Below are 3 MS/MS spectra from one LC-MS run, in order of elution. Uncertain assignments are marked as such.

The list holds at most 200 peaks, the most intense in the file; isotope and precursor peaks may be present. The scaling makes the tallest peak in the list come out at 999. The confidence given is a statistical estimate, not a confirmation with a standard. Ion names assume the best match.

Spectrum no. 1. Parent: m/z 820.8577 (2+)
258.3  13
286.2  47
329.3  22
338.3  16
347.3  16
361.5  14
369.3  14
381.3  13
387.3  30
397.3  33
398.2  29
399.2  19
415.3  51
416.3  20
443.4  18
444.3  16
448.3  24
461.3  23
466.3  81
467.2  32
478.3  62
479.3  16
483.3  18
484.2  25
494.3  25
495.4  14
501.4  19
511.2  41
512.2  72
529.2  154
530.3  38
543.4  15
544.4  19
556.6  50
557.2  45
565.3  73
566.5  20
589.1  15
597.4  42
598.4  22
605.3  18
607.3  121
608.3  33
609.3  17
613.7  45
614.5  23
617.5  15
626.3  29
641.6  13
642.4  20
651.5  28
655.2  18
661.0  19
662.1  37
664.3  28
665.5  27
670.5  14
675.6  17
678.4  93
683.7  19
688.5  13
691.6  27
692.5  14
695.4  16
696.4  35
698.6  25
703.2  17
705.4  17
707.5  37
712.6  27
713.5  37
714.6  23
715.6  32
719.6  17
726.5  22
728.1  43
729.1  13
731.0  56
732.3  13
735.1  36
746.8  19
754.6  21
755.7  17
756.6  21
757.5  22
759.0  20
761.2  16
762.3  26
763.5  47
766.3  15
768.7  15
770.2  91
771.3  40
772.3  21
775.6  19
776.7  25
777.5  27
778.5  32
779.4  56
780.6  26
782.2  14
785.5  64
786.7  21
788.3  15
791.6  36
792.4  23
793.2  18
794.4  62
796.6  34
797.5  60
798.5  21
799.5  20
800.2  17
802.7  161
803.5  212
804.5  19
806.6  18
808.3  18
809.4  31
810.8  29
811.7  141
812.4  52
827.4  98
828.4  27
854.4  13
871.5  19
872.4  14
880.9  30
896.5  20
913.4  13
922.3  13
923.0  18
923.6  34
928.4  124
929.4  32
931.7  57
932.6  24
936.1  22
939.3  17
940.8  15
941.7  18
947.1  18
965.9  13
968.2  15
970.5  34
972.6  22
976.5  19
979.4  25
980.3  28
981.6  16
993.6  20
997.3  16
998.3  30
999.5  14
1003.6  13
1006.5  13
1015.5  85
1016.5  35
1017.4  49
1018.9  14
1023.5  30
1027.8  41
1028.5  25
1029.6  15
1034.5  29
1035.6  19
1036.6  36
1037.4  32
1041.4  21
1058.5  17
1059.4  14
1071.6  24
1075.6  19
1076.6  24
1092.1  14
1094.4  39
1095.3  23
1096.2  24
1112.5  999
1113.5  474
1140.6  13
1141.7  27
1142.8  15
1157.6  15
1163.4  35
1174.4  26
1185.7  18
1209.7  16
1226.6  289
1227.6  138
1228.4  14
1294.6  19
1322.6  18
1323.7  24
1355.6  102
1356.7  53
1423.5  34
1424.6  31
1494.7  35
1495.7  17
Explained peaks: 286.2 b3, 387.3 a4, 397.3 b4-H2O, 415.3 b4, 416.3 b4 13C, 478.3 y4, 479.3 y4 13C, 511.2 b5-H2O, 512.2 b5-NH3, 529.2 b5, 530.3 b5 13C, 607.3 y5, 626.3 b6, 678.4 y12^2, 696.4 b7-NH3, 770.2 y6, 771.3 y6 13C, 809.4 y7-H2O, 811.7 p-H2O^2, 827.4 y7, 828.4 y7 13C, 928.4 y8, 929.4 y8 13C, 1015.5 y9, 1034.5 b10, 1035.6 b10 13C, 1112.5 y10, 1113.5 y10 13C, 1163.4 b11, 1226.6 y11, 1227.6 y11 13C, 1355.6 y12, 1356.7 y12 13C, 1494.7 b14, 1495.7 b14 13C
Peptide matches:
#1 N[Deamidated]GIENPSTGYEMEAK - 0.95
Chemical formula: C68H105N17O28S | Precursor mass error: -1.7 ppm | Measured neutral mass: 1639.701 Da | Order taken from the database: N1-I3, M12-A14

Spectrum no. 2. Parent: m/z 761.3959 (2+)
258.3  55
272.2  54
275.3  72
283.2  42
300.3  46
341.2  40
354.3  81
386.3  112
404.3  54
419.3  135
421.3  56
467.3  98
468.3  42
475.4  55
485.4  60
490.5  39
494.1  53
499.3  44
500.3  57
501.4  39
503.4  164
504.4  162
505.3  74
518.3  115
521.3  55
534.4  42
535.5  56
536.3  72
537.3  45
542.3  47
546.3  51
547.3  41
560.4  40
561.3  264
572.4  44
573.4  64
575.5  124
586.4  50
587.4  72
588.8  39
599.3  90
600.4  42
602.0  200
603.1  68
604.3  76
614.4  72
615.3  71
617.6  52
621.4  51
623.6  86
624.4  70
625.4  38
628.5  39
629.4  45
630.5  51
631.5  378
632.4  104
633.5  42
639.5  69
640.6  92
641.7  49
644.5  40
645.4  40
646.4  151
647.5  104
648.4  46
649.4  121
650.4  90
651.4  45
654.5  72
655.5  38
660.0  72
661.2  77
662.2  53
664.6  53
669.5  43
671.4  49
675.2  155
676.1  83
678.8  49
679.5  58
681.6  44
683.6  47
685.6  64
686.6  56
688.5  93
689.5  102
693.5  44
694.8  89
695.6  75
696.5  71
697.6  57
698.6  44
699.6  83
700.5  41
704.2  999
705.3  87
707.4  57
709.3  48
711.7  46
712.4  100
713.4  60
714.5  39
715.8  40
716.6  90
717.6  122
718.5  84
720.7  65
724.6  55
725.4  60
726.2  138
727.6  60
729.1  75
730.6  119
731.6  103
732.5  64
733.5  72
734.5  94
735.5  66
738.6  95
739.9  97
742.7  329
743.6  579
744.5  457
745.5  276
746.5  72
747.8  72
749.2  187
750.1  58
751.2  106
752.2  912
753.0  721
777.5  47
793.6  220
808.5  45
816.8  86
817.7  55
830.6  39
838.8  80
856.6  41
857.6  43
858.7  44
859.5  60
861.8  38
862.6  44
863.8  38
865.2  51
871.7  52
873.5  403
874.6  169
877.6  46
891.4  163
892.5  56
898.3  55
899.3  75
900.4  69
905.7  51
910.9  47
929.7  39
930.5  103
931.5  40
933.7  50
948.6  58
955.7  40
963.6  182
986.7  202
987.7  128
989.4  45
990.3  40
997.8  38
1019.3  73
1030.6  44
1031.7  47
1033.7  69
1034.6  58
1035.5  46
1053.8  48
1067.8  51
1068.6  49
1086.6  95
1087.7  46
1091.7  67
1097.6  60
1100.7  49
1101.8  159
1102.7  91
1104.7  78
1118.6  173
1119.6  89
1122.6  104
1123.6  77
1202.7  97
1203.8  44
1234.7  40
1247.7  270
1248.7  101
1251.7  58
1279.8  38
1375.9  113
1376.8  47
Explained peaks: 275.3 y2, 386.3 y3-H2O, 421.3 b4, 503.4 y4, 518.3 b5-H2O, 536.3 b5, 602.0 y10^2, 631.5 y5, 632.4 y5 13C, 649.4 b6, 704.2 y12^2, 752.2 p-H2O^2, 873.5 y7, 874.6 y7 13C, 891.4 b8, 892.5 b8 13C, 986.7 y8, 987.7 y8 13C, 1100.7 b10-H2O, 1101.8 y9, 1102.7 y9 13C, 1118.6 b10, 1119.6 b10 13C, 1202.7 y10, 1203.8 y10 13C, 1247.7 b11, 1248.7 b11 13C, 1375.9 b12, 1376.8 b12 13C
Peptide matches:
#1 N[Deamidated]GFTDLLEKVEQK - 0.98
Chemical formula: C67H108N16O24 | Precursor mass error: +3.3 ppm | Measured neutral mass: 1520.777 Da | Order taken from the database: G2-F3, L7-E8

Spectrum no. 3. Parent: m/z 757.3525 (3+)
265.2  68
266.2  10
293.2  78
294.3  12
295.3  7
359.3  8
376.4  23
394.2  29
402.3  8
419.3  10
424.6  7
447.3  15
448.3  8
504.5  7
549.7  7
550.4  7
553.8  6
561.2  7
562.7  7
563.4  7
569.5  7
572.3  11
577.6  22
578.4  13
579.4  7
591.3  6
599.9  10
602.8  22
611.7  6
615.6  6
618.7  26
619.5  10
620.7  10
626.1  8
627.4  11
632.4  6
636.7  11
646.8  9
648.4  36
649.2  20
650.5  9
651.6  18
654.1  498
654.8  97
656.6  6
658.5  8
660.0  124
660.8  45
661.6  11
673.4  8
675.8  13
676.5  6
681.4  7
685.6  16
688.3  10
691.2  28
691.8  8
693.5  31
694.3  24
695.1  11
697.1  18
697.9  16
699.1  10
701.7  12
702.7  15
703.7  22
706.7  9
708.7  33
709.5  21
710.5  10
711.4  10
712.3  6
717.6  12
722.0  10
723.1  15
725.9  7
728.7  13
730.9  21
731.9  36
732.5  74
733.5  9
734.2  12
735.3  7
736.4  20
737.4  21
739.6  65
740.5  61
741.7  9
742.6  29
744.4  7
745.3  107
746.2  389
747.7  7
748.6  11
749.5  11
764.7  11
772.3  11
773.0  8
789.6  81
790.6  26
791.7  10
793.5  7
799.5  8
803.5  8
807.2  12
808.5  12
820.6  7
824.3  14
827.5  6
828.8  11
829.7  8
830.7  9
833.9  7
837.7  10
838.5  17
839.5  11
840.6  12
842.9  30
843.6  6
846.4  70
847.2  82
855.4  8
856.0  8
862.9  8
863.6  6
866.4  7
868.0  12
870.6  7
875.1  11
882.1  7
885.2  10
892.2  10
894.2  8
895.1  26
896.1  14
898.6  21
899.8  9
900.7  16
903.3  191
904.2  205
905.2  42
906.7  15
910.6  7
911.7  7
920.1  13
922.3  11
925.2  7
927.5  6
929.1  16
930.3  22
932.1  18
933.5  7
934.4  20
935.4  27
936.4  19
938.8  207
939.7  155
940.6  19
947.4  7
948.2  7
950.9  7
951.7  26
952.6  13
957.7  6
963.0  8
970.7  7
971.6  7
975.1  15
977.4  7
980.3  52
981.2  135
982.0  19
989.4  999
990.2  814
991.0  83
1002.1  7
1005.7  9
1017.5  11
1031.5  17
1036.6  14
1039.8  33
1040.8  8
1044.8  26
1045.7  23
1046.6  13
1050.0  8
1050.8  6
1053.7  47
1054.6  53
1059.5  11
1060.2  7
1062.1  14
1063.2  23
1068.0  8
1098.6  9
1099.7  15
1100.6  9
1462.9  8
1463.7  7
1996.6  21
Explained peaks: nothing assigned
Peptide matches: not identified
Measured neutral mass: 2269.036 Da

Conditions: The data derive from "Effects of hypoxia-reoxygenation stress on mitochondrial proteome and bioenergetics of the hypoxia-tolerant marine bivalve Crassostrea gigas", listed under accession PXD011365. This sample is of Magallana gigas origin. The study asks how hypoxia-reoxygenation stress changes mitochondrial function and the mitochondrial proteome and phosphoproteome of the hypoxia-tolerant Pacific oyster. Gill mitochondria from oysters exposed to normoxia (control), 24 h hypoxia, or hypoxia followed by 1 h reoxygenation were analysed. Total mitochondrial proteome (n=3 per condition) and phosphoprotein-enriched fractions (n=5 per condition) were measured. The sample: material: gill mitochondria; extract: phosphoprotein-enriched mitochondrial proteins. Digestion of the proteins employed trypsin. Note that fragmentation was by CID. Fragment m/z values are accurate only to about 0.5.